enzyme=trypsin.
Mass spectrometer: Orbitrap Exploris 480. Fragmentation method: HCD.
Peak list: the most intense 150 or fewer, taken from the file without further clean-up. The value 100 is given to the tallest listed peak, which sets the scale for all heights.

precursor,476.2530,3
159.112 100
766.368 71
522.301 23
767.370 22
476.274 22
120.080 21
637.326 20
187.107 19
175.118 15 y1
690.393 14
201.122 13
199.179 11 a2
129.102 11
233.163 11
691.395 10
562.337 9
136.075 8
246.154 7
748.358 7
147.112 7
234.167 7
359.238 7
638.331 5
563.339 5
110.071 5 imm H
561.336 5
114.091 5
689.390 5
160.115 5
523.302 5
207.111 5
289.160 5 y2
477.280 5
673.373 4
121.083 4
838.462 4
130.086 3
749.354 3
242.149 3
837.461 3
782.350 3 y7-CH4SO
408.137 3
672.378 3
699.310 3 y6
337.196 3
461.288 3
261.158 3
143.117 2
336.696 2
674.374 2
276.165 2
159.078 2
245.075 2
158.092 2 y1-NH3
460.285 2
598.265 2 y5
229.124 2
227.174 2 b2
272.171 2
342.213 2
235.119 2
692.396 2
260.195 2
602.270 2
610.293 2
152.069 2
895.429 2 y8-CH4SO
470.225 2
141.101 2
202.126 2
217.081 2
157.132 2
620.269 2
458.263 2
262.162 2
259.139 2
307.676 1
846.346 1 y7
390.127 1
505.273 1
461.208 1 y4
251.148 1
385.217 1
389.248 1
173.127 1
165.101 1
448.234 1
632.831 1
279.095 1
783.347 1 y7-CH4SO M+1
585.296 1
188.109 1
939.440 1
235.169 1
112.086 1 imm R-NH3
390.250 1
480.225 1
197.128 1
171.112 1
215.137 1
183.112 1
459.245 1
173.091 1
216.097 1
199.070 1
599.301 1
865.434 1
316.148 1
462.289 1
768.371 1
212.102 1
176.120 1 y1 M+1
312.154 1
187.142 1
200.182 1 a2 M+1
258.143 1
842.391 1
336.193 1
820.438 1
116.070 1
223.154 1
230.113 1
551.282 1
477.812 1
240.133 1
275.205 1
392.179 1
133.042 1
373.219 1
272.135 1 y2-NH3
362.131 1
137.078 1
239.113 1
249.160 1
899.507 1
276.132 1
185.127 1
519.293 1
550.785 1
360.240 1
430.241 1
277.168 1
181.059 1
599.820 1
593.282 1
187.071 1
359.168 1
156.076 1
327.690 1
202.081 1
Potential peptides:
1) LIGAIIM(ox)THGDNR (prob. 90%)
PTMs: oxidation on M7
Molecular formula: C60H103N19O19S
Precursor mass error: -1.9 ppm
Share of listed intensity explained: 9%
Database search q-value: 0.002
Measured neutral mass: 1425.737 Da
Order taken from the database: G3-I6, G10-D11